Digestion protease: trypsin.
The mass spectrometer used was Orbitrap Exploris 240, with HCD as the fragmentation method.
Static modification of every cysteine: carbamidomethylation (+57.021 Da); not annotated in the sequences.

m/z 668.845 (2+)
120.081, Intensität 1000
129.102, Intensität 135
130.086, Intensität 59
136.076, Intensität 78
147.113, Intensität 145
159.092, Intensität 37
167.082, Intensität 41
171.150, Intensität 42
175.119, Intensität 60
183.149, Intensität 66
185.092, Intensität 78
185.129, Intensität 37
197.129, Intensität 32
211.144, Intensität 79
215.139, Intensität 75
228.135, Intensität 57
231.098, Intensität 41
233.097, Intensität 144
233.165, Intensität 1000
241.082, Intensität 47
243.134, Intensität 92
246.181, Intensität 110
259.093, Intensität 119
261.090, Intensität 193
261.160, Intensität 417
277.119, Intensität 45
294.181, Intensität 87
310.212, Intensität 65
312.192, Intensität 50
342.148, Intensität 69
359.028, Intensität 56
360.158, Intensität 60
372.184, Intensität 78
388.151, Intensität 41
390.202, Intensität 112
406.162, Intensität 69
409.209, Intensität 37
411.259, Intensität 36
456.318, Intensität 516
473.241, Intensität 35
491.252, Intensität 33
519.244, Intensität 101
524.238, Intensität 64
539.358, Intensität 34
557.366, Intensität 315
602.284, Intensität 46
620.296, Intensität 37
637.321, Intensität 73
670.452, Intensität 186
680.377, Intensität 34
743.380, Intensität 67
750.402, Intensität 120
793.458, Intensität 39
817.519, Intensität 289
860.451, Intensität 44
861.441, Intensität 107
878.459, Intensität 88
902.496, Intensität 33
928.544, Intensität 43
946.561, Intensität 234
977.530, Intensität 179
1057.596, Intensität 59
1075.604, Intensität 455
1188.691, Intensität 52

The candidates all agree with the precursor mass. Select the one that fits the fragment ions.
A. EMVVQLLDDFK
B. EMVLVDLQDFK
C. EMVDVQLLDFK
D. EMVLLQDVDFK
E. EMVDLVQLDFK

A fits best.

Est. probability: 99%
Labelled peaks:
imm F 120.081
y1-H2O 129.102
y1-NH3 130.086
y1 147.113
a2 233.097
b2 261.090
y2 294.181
b3-H2O 342.148
b3 360.158
y3 409.209
y4 524.238
y5-NH3 620.296
y5 637.321
y6 750.402
y7-H2O 860.451
y7-NH3 861.441
y7 878.459
y8 977.530